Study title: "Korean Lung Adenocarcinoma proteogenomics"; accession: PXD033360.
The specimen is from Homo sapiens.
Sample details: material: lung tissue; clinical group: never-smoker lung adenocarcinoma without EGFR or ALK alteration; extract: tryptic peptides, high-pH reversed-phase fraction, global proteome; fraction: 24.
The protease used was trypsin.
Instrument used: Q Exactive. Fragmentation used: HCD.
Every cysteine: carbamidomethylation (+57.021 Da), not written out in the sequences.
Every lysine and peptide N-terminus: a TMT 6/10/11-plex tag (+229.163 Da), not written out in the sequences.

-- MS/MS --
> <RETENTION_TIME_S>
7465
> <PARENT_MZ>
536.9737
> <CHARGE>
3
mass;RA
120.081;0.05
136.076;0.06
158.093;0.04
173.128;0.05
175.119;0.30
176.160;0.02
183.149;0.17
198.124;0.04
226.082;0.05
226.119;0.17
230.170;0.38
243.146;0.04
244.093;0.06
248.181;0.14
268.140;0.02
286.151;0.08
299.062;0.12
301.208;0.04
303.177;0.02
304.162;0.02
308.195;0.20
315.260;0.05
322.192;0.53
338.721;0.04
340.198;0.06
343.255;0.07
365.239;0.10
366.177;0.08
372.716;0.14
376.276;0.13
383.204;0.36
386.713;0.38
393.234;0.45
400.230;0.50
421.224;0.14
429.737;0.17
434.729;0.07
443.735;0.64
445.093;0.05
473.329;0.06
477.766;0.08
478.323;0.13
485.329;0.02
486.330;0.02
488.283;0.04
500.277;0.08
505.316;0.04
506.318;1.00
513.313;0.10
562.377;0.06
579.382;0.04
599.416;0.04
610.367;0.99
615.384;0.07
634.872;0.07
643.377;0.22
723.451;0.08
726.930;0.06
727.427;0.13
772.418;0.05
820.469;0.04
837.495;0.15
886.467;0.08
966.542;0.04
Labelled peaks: y1 +R at 175.12; y2 +Q at 303.18; y3 +P at 400.23; y4 +I at 513.31; y5 +P at 610.37; y6 +L at 723.45; y7 +N at 837.50; y8 +E at 966.54; b1 +Y at 393.23; b2 +L at 506.32; b3 +H at 643.38; b3++ at 322.19; b4 +E at 772.42; b4++ at 386.71; b5 +N at 886.47; b5++ at 443.74; b6++ +L at 500.28; y1-NH3 at 158.09; y2-NH3 at 286.15; y3-NH3 at 383.20; y7-NH3 at 820.47; b5-H2O++ at 434.73; a1 at 365.24; a2 at 478.32; a3 at 615.38; PQ-CO internal at 198.12; EN-H2O internal at 226.08; PQ internal at 226.12; EN internal at 244.09; PIP internal at 308.20; imm Y at 136.08; intact tag at 230.17
Peptide: YLHENLPIPQR [99%]
Modified residues: only the fixed ones; Elemental formula: C71[13C]4H118N19[15N]O19; Backbone bonds with an ion: 10 of 10; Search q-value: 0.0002; From protein: Delta-1-pyrroline-5-carboxylate synthase (ALDH18A1, P54886); Position in protein: 782-792; Neutral mass: 1607.899 Da; Residues whose order the peaks leave open: none